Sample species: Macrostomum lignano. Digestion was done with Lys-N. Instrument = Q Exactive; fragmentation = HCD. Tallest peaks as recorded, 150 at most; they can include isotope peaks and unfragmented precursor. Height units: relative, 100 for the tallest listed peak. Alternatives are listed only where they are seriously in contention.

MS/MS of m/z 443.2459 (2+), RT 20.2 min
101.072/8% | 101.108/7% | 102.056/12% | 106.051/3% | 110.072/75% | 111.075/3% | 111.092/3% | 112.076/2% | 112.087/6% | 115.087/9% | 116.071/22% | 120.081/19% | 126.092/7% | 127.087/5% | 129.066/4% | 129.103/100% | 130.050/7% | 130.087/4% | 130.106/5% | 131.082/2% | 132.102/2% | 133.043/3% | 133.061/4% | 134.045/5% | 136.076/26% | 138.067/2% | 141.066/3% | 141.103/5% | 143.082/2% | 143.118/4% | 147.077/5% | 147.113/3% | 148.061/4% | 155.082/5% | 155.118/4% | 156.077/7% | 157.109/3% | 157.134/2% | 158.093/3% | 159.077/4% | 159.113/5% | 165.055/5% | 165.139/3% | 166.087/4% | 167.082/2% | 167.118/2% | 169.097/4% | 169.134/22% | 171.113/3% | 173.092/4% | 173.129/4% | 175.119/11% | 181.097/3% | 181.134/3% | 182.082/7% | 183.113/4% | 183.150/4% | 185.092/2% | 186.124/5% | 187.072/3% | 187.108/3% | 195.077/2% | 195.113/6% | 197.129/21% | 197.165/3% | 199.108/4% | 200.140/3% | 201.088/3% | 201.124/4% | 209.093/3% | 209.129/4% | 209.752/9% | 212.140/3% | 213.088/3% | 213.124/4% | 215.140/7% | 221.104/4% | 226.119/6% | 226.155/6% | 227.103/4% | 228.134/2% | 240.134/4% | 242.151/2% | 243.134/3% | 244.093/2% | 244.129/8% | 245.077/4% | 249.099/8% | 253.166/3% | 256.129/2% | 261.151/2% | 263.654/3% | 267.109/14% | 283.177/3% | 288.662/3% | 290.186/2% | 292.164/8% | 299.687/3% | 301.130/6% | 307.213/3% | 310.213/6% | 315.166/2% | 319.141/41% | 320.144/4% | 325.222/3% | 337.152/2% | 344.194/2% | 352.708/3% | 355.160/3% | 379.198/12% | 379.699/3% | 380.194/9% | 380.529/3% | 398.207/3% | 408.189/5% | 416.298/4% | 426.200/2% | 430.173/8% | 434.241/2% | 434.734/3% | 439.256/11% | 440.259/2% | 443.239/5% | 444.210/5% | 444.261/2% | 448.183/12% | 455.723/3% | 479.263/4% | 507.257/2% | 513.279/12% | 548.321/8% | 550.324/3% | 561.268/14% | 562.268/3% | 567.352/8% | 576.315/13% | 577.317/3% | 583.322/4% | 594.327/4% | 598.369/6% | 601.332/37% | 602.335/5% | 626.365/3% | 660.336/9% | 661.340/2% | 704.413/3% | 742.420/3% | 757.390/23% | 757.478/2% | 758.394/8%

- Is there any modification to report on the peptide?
  No, none.

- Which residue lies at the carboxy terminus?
  Tyrosine [Y].

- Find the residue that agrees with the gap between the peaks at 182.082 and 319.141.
  Difference 137.059, in line with histidine (H) (residue mass 137.059).

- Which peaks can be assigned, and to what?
  101.108 [a1] | 102.056 [immonium E] | 110.072 [immonium H] | 111.075 [immonium H M+1] | 136.076 [immonium Y] | 182.082 [y1] | 209.129 [b2-NH3] | 226.155 [b2] | 301.130 [y2-H2O] | 307.213 [b3-H2O] | 310.213 [int. PVI] | 319.141 [y2] | 320.144 [y2 M+1] | 325.222 [b3] | 344.194 [b6-NH3++] | 352.708 [b6++] | 379.198 [y6++] | 379.699 [y6++ M+1] | 380.194 [int. IEH] | 430.173 [y3-H2O] | 434.241 [precursor-H2O++] | 434.734 [precursor-NH3++] | 439.256 [int. PVIE] | 440.259 [int. PVIE M+1] | 448.183 [y3] | 479.263 [int. VIEH] | 550.324 [b5-NH3] | 561.268 [y4] | 562.268 [y4 M+1] | 567.352 [b5] | 576.315 [int. PVIEH] | 577.317 [int. PVIEH M+1] | 660.336 [y5] | 661.340 [y5 M+1] | 704.413 [b6] | 757.390 [y6] | 758.394 [y6 M+1]

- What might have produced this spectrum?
  KPVIEHY
Estimated confidence: 99%

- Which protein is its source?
  adenylate kinase (A0A1I8J4I0), residues 172 to 178; it is shared, with other genes numbering 7.

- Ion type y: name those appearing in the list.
  y1, y2, y3, y4, y5 and y6.

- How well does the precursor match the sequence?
  Compared with the calculated m/z (443.2451), the error amounts to +1.9 ppm.

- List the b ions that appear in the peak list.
  b2, b3, b5 and b6.